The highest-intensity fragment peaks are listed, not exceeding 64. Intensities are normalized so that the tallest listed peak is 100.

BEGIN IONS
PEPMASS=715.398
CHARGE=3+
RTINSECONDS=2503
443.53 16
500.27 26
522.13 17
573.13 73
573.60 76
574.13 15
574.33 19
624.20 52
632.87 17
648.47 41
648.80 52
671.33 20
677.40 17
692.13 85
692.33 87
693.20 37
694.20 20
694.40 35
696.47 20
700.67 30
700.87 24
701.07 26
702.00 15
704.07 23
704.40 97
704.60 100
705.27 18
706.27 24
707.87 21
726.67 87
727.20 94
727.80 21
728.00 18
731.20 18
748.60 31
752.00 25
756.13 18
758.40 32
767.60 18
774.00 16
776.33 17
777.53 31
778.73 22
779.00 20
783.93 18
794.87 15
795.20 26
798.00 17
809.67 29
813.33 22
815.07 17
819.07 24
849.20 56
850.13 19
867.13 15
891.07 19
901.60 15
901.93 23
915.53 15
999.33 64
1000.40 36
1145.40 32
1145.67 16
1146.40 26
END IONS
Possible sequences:
#1 [TMTpro]-ASASAPPLPQAPQPPAPSR (prob. 90%)
Modified residues: a TMTpro tag on the N-terminus; Molecular formula: C89[13C]7H155N25[15N]2O28; Calculated mass: 2143.1710 Da; Matched intensity: 30%; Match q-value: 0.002; Protein: E3 ubiquitin-protein ligase TRIM71 (TRIM71, Q2Q1W2); Location: 160-178; Order not shown by the fragments: A1-A5, P6-L8, P9-A11, P12-Q13, P14-R19
Fragment ions:
- y11²⁺, 573.60
- y6, 624.20
- b11²⁺, 648.80
- b5, 692.33
- b5 M+1, 693.20
- y14²⁺, 727.20
- b13-H2O²⁺ or y7, 752.00
- y8, 849.20
- y8 M+1, 850.13
- b8, 999.33
- b8 M+1, 1000.40
- y11, 1145.40

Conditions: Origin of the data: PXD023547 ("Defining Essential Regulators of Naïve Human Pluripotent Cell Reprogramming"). The sample was sourced from Homo sapiens. Experimental condition: material: pluripotent stem cell chromatin; extract: anti-PCGF3+5 chromatin immunoprecipitation (RIME). The digesting enzyme was trypsin. Acquisition: CID on Orbitrap Fusion Lumos. Fragment masses are of low resolution, good to about 0.5 m/z.